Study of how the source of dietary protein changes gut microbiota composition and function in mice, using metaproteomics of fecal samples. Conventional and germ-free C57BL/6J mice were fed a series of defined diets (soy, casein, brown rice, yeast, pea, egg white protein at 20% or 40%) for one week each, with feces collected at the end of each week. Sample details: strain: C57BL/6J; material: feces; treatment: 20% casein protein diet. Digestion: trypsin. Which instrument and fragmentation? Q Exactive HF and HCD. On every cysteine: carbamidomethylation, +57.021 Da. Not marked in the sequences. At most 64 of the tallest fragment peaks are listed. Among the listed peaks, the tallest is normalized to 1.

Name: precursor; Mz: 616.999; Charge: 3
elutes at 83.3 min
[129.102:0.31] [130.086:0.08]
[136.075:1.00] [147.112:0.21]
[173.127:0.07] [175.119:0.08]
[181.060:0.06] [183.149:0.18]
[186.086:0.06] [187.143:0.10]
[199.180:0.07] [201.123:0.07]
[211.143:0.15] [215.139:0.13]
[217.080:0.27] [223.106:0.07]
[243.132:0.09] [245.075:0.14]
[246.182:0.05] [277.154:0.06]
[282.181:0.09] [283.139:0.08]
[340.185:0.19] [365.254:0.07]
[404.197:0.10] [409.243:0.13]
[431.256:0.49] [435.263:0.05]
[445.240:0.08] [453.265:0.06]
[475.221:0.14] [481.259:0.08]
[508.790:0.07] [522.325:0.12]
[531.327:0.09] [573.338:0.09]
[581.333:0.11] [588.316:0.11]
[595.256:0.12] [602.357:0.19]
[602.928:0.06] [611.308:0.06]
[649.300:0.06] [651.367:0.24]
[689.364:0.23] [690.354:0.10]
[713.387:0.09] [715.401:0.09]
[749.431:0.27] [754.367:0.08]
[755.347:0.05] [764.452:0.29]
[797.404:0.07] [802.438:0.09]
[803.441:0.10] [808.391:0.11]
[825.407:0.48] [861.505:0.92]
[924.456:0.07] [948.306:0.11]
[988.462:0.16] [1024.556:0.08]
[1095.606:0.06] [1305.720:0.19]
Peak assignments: y1 +K 147.112 | y2 +V 246.182 | y3 +Y 409.243 | y4 +I 522.325 | y5 +E 651.367 | y6 +L 764.452 | y7 +P 861.505 | y7^2+ 431.256 | y8 +Y 1024.556 | y9 +A 1095.606 | b2 +DE 245.075 | b7 754.367 | b8 +A 825.407 | b9 +Y 988.462 | y1-H2O 129.102 | y1-NH3 130.086 | b8-NH3 808.391 | b8-H2O^2+ 404.197 | a2 217.080 | int. PL-CO 183.149 | int. PL 211.143 | int. LE-CO 215.139 | int. LE 243.132 | int. IY 277.154 | int. PLA 282.181 | int. PLE 340.185 | int. PLAY 445.240 | int. PLEI 453.265 | int. PLEIYV 715.401 | imm Y 136.075
Rank 1: DENGKPLAYPLEIYVK
Conf.: confident, 99%
Not ruled out: n/a
Monoisotopic mass: 1847.9669 Da
Share of listed intensity explained: 66%
Bonds covered: 10 of 15
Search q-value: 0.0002
Protein match: Cadherin-17 (Cdh17, Q9R100)
Stretches of unproven order: D1-E2, N3-L7